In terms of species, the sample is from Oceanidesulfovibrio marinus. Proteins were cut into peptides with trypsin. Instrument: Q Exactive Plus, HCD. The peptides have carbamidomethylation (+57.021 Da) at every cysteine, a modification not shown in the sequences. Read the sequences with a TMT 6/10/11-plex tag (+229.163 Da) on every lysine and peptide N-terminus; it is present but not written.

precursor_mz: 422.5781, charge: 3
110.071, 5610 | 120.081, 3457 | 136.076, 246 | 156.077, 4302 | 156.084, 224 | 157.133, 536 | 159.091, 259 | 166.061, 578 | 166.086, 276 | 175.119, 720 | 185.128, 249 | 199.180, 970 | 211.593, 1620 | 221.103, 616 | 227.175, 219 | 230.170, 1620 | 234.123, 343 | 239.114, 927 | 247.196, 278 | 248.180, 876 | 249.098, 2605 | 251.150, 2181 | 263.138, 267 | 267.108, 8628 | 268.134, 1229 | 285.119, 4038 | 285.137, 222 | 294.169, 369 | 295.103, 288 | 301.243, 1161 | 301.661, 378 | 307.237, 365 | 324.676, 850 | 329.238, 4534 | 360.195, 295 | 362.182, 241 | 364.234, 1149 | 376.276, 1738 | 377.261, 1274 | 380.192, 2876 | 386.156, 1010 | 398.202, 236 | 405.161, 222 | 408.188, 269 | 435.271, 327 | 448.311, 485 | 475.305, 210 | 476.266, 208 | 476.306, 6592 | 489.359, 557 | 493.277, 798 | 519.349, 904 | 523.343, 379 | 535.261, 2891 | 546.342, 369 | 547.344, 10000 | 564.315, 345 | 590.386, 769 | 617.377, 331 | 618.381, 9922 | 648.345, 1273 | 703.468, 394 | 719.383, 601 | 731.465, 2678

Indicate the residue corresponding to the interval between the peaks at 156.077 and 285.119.
With a residue mass of 129.043, glutamate (E) matches the gap of 129.042.

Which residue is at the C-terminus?
Histidine (H)

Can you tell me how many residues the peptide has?
Peptide length = 9 residues.

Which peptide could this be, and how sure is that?
#1 VFAALIHEH [confident, 99%]

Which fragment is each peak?
110.071 -> immonium H, 120.081 -> immonium F, 156.077 -> y1, 157.133 -> int(AL-CO), 185.128 -> int(AL), 199.180 -> int(LI-CO), 211.593 -> y3²⁺, 227.175 -> int(LI), 230.170 -> tag ion, 251.150 -> int(IH), 267.108 -> y2-H2O, 268.134 -> y4²⁺, 285.119 -> y2, 301.243 -> a1, 324.676 -> y5²⁺, 329.238 -> b1, 360.195 -> y6²⁺, 362.182 -> int(IHE-H2O), 364.234 -> int(LIH), 380.192 -> int(IHE), 435.271 -> int(ALIH), 448.311 -> a2, 476.306 -> b2, 493.277 -> int(LIHE), 519.349 -> a3, 535.261 -> y4, 547.344 -> b3, 590.386 -> a4, 618.381 -> b4, 648.345 -> y5, 703.468 -> a5, 719.383 -> y6, 731.465 -> b5

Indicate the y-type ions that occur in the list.
y1, y2, y3, y4, y5 and y6.

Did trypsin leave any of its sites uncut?
Zero.

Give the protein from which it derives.
DUF89 family protein (DQK91_10205, A0A6P1ZHA8), residues 92 to 100.